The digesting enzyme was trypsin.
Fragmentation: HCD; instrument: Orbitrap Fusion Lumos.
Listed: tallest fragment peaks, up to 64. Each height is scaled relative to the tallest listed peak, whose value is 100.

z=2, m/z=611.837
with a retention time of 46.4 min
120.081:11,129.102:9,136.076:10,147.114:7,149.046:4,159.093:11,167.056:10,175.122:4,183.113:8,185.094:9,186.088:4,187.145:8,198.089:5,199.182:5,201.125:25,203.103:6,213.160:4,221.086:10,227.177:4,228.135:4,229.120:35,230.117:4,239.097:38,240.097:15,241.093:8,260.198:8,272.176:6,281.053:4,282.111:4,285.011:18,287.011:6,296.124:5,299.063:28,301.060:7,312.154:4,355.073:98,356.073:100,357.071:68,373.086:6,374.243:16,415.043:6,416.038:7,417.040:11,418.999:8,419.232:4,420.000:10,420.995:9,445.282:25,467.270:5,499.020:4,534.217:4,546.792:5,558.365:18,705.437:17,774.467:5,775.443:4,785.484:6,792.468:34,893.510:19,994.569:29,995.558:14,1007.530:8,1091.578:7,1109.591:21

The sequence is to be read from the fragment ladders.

The precursor sits at m/z 611.837 with charge 2+, so the neutral mass is 1221.659 Da.

We read the y series from the C-terminus, starting from water plus a proton (19.018):
y1 147.114: +128.096 = K
y2 260.198: +113.084 = L/I
y3 374.243: +114.045 = N
y4 445.282: +71.039 = A
y5 558.365: +113.083 = L/I
y6 705.437: +147.072 = F
y7 792.468: +87.031 = S
y8 893.510: +101.042 = T
y9 994.569: +101.059 = T
y10 1109.591: +115.022 = D
Last y ion to whole peptide (MH+): 113.08 = L/I

The match is the peptide IDTTSFLANLK. Its calculated mass is 1221.661 Da. The steps do not tell L from I, so the letters chosen there are not shown by the ladders.

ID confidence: 0.99
Ion assignments: 120.081 -> imm. F | 129.102 -> y(1)-H2O+ | 147.114 -> y(1)+ | 201.125 -> a(2)+ | 229.120 -> b(2)+ | 260.198 -> y(2)+ | 312.154 -> b(3)-H2O+ | 374.243 -> y(3)+ | 419.232 -> SFLA internal | 445.282 -> y(4)+ | 546.792 -> y(10)-NH3++ | 558.365 -> y(5)+ | 705.437 -> y(6)+ | 775.443 -> y(7)-NH3+ | 792.468 -> y(7)+ | 893.510 -> y(8)+ | 994.569 -> y(9)+ | 1091.578 -> y(10)-H2O+ | 1109.591 -> y(10)+